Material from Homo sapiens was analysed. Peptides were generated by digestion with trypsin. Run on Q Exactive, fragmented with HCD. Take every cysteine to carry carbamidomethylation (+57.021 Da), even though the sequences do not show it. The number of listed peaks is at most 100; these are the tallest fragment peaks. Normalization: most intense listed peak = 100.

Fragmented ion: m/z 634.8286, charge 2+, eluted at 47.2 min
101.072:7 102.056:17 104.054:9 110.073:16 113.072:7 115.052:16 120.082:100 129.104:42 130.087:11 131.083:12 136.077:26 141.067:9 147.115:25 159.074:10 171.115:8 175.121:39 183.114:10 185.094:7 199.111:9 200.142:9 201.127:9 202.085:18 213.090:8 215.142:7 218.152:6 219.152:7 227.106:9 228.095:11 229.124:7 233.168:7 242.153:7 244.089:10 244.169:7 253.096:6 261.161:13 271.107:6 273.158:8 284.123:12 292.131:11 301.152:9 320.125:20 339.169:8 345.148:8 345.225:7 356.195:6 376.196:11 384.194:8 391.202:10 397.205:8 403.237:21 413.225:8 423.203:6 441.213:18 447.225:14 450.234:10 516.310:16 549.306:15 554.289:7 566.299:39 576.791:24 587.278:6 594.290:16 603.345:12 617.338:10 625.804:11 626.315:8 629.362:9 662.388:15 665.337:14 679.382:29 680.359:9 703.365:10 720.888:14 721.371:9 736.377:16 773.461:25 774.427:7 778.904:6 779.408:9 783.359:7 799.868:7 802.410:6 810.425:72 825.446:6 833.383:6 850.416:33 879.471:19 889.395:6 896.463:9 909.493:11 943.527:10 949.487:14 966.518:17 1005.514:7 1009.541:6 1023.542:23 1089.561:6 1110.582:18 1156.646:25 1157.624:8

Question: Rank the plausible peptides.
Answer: GTSGGVMIYIDR (99%)

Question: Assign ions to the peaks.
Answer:
imm. M 104.05
a2 131.08
imm. Y 136.08
b2-H2O 141.07
y1 175.12
int SGG 202.09
int SGGV 301.15
y6-NH3^2+ 397.21
y3 403.24
b6-H2O 441.21
y4 566.30
precursor-NH3^2+ 626.32
y5 679.38
y6 810.43
y7 909.49
y8-NH3 949.49
y8 966.52
y9-H2O 1005.51
y9 1023.54
y10 1110.58

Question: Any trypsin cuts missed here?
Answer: No, none.